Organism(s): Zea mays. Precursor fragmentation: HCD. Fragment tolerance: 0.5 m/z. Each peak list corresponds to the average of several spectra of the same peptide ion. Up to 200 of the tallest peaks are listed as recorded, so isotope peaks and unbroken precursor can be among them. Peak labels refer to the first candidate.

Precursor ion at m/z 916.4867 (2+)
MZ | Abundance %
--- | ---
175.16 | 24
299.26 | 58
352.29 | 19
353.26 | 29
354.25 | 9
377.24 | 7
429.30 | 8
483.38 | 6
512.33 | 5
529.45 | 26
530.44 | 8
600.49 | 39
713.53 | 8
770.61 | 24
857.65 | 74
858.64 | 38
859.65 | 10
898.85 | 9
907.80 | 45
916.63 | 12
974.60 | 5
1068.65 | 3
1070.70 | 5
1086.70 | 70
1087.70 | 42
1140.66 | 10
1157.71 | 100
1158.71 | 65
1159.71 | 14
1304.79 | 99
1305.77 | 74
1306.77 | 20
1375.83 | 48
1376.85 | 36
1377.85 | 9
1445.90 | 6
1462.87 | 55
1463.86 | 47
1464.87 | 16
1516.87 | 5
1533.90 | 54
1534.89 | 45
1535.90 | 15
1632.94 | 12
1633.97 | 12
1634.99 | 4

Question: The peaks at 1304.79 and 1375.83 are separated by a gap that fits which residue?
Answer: Gap 71.04: alanine (A), residue mass 71.04.

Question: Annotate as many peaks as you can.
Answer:
175.16  y1 +R
529.45  y5
600.49  y6 +A
713.53  y7 +I
770.61  y8 +G
857.65  y9 +S
1086.70  y11 +ND
1157.71  y12 +A
1304.79  y13 +F
1375.83  y14 +A
1462.87  y15 +S
1533.90  y16 +A
1632.94  y17 +V
299.26  b3 +QAV
512.33  y5-NH3
1068.65  y11-H2O
1140.66  y12-NH3
1445.90  y15-NH3
352.29  b4-H2O
353.26  b4-NH3
429.30  a5
907.80  parent-H2O++
354.25  b4-NH3 isotope
530.44  y5 isotope
858.64  y9 isotope
1087.70  y11 isotope
1158.71  y12 isotope
1305.77  y13 isotope
1376.85  y14 isotope
1463.86  y15 isotope
1534.89  y16 isotope
1633.97  y17 isotope

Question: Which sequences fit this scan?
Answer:
1. QAVASAFANDSGIAAGLIR, 99%

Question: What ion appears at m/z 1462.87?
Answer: Ion y15 is the peak at m/z 1462.87: the last 15 residues (SAFANDSGIAAGLIR), charge 1+.

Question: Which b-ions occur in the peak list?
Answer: b3.

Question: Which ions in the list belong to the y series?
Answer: y1, y5, y6, y7, y8, y9, y11, y12, y13, y14, y15, y16 and y17.